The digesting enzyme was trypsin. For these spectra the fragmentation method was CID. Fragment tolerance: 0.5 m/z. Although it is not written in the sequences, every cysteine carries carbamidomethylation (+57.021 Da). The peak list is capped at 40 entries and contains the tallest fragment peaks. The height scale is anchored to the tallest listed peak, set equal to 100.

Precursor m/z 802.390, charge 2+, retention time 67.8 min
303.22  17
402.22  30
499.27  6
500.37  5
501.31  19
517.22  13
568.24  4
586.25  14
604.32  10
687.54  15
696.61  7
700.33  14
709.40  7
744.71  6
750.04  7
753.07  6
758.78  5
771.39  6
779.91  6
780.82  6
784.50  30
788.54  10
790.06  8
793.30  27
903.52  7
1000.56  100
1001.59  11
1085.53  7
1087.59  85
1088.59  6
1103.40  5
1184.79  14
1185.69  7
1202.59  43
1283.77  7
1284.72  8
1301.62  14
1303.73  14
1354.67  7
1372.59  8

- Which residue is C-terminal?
  That is arginine (R).

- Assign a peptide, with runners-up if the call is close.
  VSNTDSPDTWVVAGR (confidence 0.99)

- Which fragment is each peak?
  {"y_9": 1000.56, "y_10": 1087.59, "y_11": 1202.59, "b_4 or y_4": 402.22, "prec-H2O^2+": 793.30, "y_5": 501.31, "y_3": 303.22, "y_6": 687.54, "b_6-H2O": 586.25, "y_12": 1303.73, "y_13-H2O^2+": 700.33, "b_12": 1301.62, "b_5": 517.22, "y_9 M+1": 1001.59, "y_7": 788.54, "b_6": 604.32, "b_12-NH3": 1284.72, "b_13": 1372.59, "b_10-H2O": 1085.53, "y_8": 903.52, "b_13-H2O": 1354.67, "y_13^2+": 709.40, "b_12-H2O": 1283.77, "b_5-H2O": 499.27, "y_10 M+1": 1088.59, "y_14^2+": 753.07, "y_7-NH3": 771.39, "b_10": 1103.40}

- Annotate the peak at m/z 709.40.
  Assignment for m/z 709.40: y_13^2+, i.e. the last 13 residues (NTDSPDTWVVAGR), charge 2+.

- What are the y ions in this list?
  y3, y5, y6, y7, y8, y9, y10, y11, y12, y13 and y14.

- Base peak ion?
  The peak at m/z 1000.56 is the ion y_9, which here means the last 9 residues (PDTWVVAGR), charge 1+.

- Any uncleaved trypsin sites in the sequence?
  None were missed.